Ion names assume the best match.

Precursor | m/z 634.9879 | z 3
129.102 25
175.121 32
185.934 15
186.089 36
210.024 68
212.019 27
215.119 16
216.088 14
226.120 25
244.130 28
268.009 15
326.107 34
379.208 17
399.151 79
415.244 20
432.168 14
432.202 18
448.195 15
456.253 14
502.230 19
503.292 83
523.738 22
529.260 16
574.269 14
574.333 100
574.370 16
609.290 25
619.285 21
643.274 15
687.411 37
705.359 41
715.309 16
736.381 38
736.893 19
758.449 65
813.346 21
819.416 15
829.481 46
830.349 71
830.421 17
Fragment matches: 574.333 = y5 | 503.292 = y4 | 399.151 = internal-PGED | 830.349 = b8 | 758.449 = y7 | 829.481 = y8 | 736.381 = y14^2+ | 687.411 = y6 | 175.121 = y1 | 244.130 = internal-DK | 415.244 = y8^2+ | 432.202 = b4 | 529.260 = b5 | 643.274 = internal-PGEDPF
Interpretation: STDKPGEDPFAALAAEKR (99%)
Modified residues: none | Precursor error: -3.4 ppm | Matched intensity: 53% | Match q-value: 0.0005 | Protein match: Ribosome biogenesis regulatory protein (CHLRE_01g020950v5, A0A2K3E650) | Protein's organism: Chlamydomonas reinhardtii | Stretches of unproven order: S1-K4, G6-D8, P9-F10, A15-K17

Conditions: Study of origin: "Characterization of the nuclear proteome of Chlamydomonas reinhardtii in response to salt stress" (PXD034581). Organism: Chlamydomonas reinhardtii. The proteins had been digested by trypsin. Tandem mass spectra were obtained on maXis.